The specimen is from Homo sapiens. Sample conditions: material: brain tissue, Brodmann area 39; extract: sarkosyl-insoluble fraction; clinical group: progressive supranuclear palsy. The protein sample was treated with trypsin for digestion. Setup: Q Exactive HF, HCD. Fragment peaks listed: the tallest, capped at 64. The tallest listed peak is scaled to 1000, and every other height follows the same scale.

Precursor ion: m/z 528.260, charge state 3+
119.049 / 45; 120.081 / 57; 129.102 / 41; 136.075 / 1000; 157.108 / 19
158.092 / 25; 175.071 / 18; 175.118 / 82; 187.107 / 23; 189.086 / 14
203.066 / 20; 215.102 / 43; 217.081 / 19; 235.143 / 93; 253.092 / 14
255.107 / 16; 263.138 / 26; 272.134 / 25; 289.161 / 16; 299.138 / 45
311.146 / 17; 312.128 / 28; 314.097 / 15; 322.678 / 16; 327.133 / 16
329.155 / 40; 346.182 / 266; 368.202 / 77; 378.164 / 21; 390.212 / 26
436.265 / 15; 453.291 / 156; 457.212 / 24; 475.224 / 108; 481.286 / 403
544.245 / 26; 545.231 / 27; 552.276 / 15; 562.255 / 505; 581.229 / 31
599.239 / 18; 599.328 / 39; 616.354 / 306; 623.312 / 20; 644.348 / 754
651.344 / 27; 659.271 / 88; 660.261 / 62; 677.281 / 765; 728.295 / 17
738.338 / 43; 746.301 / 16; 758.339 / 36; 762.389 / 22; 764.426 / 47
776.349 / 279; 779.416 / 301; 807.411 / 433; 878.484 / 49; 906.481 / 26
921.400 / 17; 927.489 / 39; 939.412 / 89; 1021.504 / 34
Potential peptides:
1. RGPGLYYVDSEGNR (confidence 0.99)
Modifications: none | Chemical formula: C68H103N21O23 | Calculated mass: 1581.7536 Da | Matched intensity: 91% | Cleavages seen: 10 of 13 | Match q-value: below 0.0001 | Protein: Proteasome subunit beta type-5 (PSMB5, P28074) | Protein's organism: Homo sapiens | Order not shown by the fragments: R1-G4
Annotation:
- y1, 175.12
- y2, 289.16
- y3, 346.18
- y4, 475.22
- y5, 562.26
- y6, 677.28
- y7, 776.35
- y8, 939.41
- b4, 368.20
- b5, 481.29
- b6, 644.35
- b6²⁺, 322.68
- b7, 807.41
- b8, 906.48
- b9, 1021.50
- y1-H2O, 157.11
- y1-NH3, 158.09
- y2-NH3, 272.13
- y3-NH3, 329.16
- y4-H2O, 457.21
- y5-H2O, 544.25
- y5-NH3, 545.23
- y6-H2O, 659.27
- y6-NH3, 660.26
- y7-H2O, 758.34
- y8-H2O, 921.40
- a5, 453.29
- a6, 616.35
- a7, 779.42
- a8, 878.48
- internal DS-CO, 175.07
- internal VD-CO, 187.11
- internal SE-CO, 189.09
- internal DS, 203.07
- internal VD, 215.10
- internal SE, 217.08
- internal YV-CO, 235.14
- internal YV, 263.14
- internal YY-CO, 299.14
- internal YY, 327.13
- internal YVD, 378.16
- imm(Y), 136.08